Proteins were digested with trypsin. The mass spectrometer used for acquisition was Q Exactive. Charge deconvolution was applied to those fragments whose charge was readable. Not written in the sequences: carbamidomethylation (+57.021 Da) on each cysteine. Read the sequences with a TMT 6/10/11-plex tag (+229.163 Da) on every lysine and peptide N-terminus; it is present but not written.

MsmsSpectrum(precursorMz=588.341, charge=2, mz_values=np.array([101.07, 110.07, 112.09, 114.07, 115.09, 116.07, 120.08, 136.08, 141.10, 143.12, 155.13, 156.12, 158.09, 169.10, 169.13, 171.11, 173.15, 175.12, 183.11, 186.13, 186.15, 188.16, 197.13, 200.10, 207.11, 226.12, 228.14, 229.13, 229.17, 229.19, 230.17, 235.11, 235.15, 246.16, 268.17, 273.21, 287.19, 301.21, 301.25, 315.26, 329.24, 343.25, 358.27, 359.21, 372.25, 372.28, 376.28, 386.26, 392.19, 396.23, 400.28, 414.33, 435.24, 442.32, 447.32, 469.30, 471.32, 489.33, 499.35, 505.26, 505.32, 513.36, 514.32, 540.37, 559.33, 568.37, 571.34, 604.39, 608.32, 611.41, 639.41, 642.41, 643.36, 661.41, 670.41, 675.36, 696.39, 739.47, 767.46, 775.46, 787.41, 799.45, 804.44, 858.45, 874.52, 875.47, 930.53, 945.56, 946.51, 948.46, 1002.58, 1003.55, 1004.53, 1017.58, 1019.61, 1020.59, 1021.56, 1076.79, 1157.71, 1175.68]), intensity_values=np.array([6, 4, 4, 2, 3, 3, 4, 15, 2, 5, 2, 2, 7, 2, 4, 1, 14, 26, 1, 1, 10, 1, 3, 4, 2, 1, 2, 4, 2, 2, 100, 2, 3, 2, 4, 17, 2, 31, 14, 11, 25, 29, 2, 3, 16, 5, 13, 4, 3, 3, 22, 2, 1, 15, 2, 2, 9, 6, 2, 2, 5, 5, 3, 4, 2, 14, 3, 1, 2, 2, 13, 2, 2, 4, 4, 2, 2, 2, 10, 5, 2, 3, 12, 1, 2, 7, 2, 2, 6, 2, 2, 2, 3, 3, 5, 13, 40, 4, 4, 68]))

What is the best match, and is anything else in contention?
AAPVAQYAR
Assignment confidence: secure
Next best: none close

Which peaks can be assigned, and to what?
immonium Q (101.07), immonium R-NH3 (112.09), immonium Y (136.08), y1-NH3 (158.09), y1 (175.12), y2-NH3 (229.13), intact tag (230.17), y2 (246.16), internal-APV (268.17), a1 (273.21), b1 (301.21), b2 (372.25), y3-NH3 (392.19), internal-PVAQ (396.23), b3 (469.30), a4 (540.37), b4 (568.37), y5 (608.32), a5 (611.41), b5 (639.41), a6 (739.47), b6 (767.46), y7-NH3 (787.41), y7 (804.44), y8-NH3 (858.45), b7 (930.53), prec (1175.68)

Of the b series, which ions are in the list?
b1, b2, b3, b4, b5, b6 and b7.

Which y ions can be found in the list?
y1, y2, y5 and y7.

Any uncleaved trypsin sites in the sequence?
Missed sites: 0.

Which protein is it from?
UDP-N-acetylmuramoylalanine--D-glutamate ligase (murD, Q0K6M2), residues 412 to 420.